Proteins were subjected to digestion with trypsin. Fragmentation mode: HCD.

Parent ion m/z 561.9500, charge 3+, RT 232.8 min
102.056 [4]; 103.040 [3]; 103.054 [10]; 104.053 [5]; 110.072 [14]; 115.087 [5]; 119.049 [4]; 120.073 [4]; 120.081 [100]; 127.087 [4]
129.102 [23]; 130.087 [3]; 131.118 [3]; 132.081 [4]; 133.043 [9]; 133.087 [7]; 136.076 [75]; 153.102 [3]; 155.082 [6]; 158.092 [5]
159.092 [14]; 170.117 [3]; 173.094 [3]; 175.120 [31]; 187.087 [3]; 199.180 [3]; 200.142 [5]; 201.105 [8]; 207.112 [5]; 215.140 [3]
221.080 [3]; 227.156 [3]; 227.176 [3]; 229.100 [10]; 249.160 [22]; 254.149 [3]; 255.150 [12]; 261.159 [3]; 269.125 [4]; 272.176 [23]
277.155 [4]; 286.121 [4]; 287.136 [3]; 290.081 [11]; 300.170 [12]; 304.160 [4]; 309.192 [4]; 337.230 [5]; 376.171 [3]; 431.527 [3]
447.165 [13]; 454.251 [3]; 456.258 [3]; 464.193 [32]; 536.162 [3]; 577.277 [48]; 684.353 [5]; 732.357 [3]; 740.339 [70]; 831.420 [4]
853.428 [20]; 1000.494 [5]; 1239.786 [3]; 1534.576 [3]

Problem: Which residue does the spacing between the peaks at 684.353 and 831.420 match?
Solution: The gap is 147.067, which matches phenylalanine (F), residue mass 147.068.

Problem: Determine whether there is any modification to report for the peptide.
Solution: Yes, the following: carbamidomethylation on C11.

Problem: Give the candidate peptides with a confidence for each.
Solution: WIVGPMFLYLC(cam)ER
Conf.: 0.99

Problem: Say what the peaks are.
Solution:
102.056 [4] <imm E>; 103.040 [3] <n/a>; 103.054 [10] <n/a>; 104.053 [5] <imm M>; 110.072 [14] <n/a>; 115.087 [5] <n/a>; 119.049 [4] <n/a>; 120.073 [4] <n/a>; 120.081 [100] <imm F>; 127.087 [4] <internal GP-CO>
129.102 [23] <n/a>; 130.087 [3] <n/a>; 131.118 [3] <n/a>; 132.081 [4] <n/a>; 133.043 [9] <imm C(cam)>; 133.087 [7] <n/a>; 136.076 [75] <imm Y>; 153.102 [3] <n/a>; 155.082 [6] <internal GP>; 158.092 [5] <y1-NH3>
159.092 [14] <imm W>; 170.117 [3] <n/a>; 173.094 [3] <n/a>; 175.120 [31] <y1>; 187.087 [3] <n/a>; 199.180 [3] <n/a>; 200.142 [5] <n/a>; 201.105 [8] <internal PM-CO>; 207.112 [5] <n/a>; 215.140 [3] <n/a>
221.080 [3] <n/a>; 227.156 [3] <n/a>; 227.176 [3] <n/a>; 229.100 [10] <internal PM>; 249.160 [22] <internal LY-CO>; 254.149 [3] <internal VGP>; 255.150 [12] <n/a>; 261.159 [3] <internal FL>; 269.125 [4] <n/a>; 272.176 [23] <a2>
277.155 [4] <internal LY>; 286.121 [4] <internal GPM>; 287.136 [3] <y2-NH3>; 290.081 [11] <internal C(cam)E>; 300.170 [12] <b2>; 304.160 [4] <y2>; 309.192 [4] <n/a>; 337.230 [5] <n/a>; 376.171 [3] <internal PMF>; 431.527 [3] <n/a>
447.165 [13] <y3-NH3>; 454.251 [3] <n/a>; 456.258 [3] <b4>; 464.193 [32] <y3>; 536.162 [3] <n/a>; 577.277 [48] <y4>; 684.353 [5] <b6>; 732.357 [3] <n/a>; 740.339 [70] <y5>; 831.420 [4] <b7>
853.428 [20] <y6>; 1000.494 [5] <y7>; 1239.786 [3] <n/a>; 1534.576 [3] <n/a>

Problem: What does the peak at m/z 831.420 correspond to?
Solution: m/z 831.420 is due to b7, that is, the first 7 residues (WIVGPMF), charge 1+.

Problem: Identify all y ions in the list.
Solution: y1, y2, y3, y4, y5, y6 and y7.

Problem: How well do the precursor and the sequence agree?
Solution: Referenced to the computed m/z of 561.9510, the error is -1.9 ppm.

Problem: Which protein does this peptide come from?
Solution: NADPH oxidase 2 (CYBB, P04839), residues 272 to 284.